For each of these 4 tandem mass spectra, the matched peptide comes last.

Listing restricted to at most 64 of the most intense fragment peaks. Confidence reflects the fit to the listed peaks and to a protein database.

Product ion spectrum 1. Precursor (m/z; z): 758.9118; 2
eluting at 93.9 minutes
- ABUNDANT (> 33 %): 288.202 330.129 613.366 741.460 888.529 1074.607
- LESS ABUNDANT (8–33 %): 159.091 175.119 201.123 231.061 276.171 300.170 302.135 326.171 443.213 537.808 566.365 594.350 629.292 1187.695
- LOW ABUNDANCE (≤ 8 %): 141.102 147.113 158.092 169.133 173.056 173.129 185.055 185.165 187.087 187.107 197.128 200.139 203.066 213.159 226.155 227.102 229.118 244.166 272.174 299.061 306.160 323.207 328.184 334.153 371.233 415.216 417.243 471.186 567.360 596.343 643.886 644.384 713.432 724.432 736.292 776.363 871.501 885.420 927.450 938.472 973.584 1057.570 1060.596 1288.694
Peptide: DDVLWFKPVELR (confident, 99%)
Peak labels:
- y7, 888.529
- b3, 330.129
- y5, 613.366
- y8, 1074.607
- y6, 741.460
- y2, 288.202
- b4, 443.213
- imm. W, 159.091
- b2, 231.061
- y9, 1187.695
- a3, 302.135
- y1, 175.119
- b5, 629.292
- int(LW), 300.170
- y9++, 594.350
- y8++, 537.808
- int(PVE), 326.171
- int(FK), 276.171
- int(VE-CO), 201.123
- int(WF-CO), 306.160
- y5-NH3, 596.343
- y10++ isotope, 644.384
- int(WF), 334.153
- int(LW-CO), 272.174
- int(PV-CO), 169.133
- y7-NH3, 871.501
- int(VL-CO), 185.165
- y3, 417.243
- int(PV), 197.128
- a2, 203.066
- b6, 776.363
- y10++, 643.886
- int(DVL), 328.184
- y6-NH3, 724.432
- y1-NH3, 158.092
- int(VL), 213.159
- y6++, 371.233
- a4, 415.216
- int(VE), 229.118
- int(KP), 226.155

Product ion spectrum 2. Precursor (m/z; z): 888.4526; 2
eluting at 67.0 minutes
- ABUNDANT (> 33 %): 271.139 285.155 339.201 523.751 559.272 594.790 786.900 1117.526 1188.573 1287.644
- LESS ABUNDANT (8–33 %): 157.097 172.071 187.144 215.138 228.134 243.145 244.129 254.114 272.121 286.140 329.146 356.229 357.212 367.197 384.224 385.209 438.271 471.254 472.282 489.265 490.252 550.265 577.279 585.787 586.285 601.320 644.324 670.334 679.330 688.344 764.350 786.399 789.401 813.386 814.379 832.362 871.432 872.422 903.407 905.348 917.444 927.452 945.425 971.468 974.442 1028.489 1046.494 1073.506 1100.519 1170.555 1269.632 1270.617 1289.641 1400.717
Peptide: TLKEESTQEAAVLNGVS (confident, 99%)
Peak labels:
- b11, 1188.573
- b12, 1287.644
- int(NGV), 271.139
- b11++, 594.790
- b10++, 559.272
- b9++, 523.751
- int(LNG), 285.155
- b10, 1117.526
- b15++ isotope, 786.900
- b5, 601.320
- b15++, 786.399
- a2, 187.144
- int(VLNG), 384.224
- b9, 1046.494
- int(LN), 228.134
- b4, 472.282
- int(NG), 172.071
- b11-H2O, 1170.555
- int(EAA), 272.121
- b12++, 644.324
- b6, 688.344
- int(GV), 157.097
- b11-NH3++, 586.285
- b8, 917.444
- b10-H2O++, 550.265
- b7, 789.401
- b2, 215.138
- b13, 1400.717
- b6-H2O, 670.334
- b12-H2O, 1269.632
- b12-NH3, 1270.617
- b11-H2O++, 585.787
- y3-H2O, 244.129
- y5, 489.265
- y5-H2O, 471.254
- b9-H2O, 1028.489
- int(EAA-H2O), 254.114
- b10-NH3, 1100.519
- int(QEA), 329.146

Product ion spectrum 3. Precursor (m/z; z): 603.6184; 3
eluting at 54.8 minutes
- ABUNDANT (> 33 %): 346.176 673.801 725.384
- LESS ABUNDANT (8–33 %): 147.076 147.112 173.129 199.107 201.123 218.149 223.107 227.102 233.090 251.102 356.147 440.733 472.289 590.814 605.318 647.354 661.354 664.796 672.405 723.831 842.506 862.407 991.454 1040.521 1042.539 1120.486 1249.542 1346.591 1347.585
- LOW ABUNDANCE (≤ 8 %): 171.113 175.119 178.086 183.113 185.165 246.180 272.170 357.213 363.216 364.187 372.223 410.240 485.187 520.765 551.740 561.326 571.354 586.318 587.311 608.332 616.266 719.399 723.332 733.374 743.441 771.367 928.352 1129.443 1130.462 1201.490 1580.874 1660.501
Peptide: YSLVPEEEEEKEEAK (confident, 99%)
Peak labels:
- y11++, 673.801
- b3-H2O, 346.176
- a2, 223.107
- y9, 1120.486
- y2-NH3, 201.123
- y11 isotope, 1347.585
- y11, 1346.591
- b2, 251.102
- y1, 147.112
- int(PE), 227.102
- y10, 1249.542
- int(PE-CO), 199.107
- y2, 218.149
- y8, 991.454
- y11-H2O++, 664.796
- y7, 862.407
- int(PEE), 356.147
- b2-H2O, 233.090
- y6, 733.374
- y10-H2O++, 616.266
- y12++, 723.332
- int(PEEE), 485.187
- y13-NH3++, 771.367
- b3, 364.187
- y5-H2O, 586.318

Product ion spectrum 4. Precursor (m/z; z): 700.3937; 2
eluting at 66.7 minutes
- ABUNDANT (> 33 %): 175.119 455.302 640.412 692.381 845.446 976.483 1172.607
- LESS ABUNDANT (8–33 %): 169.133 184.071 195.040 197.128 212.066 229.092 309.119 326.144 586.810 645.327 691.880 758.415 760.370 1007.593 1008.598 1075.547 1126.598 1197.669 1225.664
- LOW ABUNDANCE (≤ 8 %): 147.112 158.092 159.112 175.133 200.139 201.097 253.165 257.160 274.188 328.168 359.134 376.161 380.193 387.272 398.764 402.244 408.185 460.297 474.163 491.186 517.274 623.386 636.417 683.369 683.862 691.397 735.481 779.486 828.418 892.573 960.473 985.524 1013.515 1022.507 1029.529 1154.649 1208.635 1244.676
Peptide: NNFDLRPGVIVR (confident, 99%)
Peak labels:
- y8++, 455.302
- y6, 640.412
- y1, 175.119
- precursor-NH3++ isotope, 692.381
- precursor-NH3++, 691.880
- b2, 229.092
- b2-NH3, 212.066
- a11, 1197.669
- b11, 1225.664
- b6, 760.370
- y9-NH3 isotope, 1008.598
- y9-NH3, 1007.593
- b10, 1126.598
- y7-NH3, 779.486
- y8-NH3, 892.573
- b9, 1013.515
- y2-NH3, 257.160
- b3, 376.161
- y1-NH3, 158.092
- a2, 201.097
- y6-NH3, 623.386
- y3, 387.272
- b3-NH3, 359.134
- y2, 274.188
- a9, 985.524
- y7++, 398.764
- b4, 491.186
- b11-NH3, 1208.635
- b4-NH3, 474.163
Looks chimeric with: NNPVMSLQDQVR, 2+, precursor 700.85. Ions: b3 326.144, y3 402.244, y4 517.274, y5 645.327, y6 758.415, y7 845.446, y8 976.483, y10 1172.607

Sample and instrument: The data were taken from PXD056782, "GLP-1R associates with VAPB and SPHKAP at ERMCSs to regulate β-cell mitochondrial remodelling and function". Sample: Rattus norvegicus. The study asks how the activated GLP-1 receptor in pancreatic beta cells links to mitochondrial remodelling. Anti-FLAG co-immunoprecipitates from rat INS-1 832/3 cells stably expressing SNAP/FLAG-tagged human GLP-1R were analysed by label-free LC-MS/MS to define receptor interactors under vehicle versus brief agonist stimulation. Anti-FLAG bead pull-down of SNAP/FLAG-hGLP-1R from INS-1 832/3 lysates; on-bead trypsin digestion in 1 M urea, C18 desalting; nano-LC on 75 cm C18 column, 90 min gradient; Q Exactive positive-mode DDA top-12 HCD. Proteolytic enzyme: trypsin. How were the spectra acquired? On Q Exactive, using HCD.